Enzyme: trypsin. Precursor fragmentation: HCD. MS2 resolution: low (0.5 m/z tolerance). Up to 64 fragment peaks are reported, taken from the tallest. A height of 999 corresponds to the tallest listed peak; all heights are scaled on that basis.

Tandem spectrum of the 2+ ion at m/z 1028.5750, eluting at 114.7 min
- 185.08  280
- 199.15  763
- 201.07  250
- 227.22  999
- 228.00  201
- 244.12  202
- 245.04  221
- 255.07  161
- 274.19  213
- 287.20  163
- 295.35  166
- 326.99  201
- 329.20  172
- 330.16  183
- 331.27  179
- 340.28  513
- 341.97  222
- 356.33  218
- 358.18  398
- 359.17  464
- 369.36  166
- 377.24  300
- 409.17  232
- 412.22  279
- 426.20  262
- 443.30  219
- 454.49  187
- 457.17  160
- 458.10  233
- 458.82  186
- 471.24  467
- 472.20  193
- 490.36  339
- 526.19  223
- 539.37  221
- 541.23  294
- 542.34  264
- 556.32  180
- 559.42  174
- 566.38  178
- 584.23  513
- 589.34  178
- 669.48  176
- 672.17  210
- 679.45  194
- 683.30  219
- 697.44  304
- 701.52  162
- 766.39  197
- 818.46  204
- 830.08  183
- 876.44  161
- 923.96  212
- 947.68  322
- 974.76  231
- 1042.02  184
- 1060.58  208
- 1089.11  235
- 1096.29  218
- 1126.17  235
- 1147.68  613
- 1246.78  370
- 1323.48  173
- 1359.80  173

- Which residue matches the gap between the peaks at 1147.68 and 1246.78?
  Difference 99.10, in line with valine (V) (residue mass 99.07).

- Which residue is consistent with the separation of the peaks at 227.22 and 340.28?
  It works out to 113.06, which fits leucine or isoleucine (L/I) (residue mass 113.08).

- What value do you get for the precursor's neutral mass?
  The value is 2055.135 Da, the product of (m/z − 1.00728) and 2.

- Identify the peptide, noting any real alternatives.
  LLLLDELVSLENDVIETK, almost certain

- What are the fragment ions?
  - a_2, 199.15
- b_2, 227.22
- b_3, 340.28
- y_3, 377.24
- y_4, 490.36
- y_5, 589.34
- a_6, 669.48
- b_6-18, 679.45
- b_6, 697.44
- y_7, 818.46
- y_8, 947.68
- y_9, 1060.58
- y_10, 1147.68
- y_11, 1246.78
- y_12, 1359.80

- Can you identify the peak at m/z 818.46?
  m/z 818.46 corresponds to y_7, i.e. the last 7 residues (NDVIETK), charge 1+.

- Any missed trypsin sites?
  None.

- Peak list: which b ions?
  b2, b3 and b6.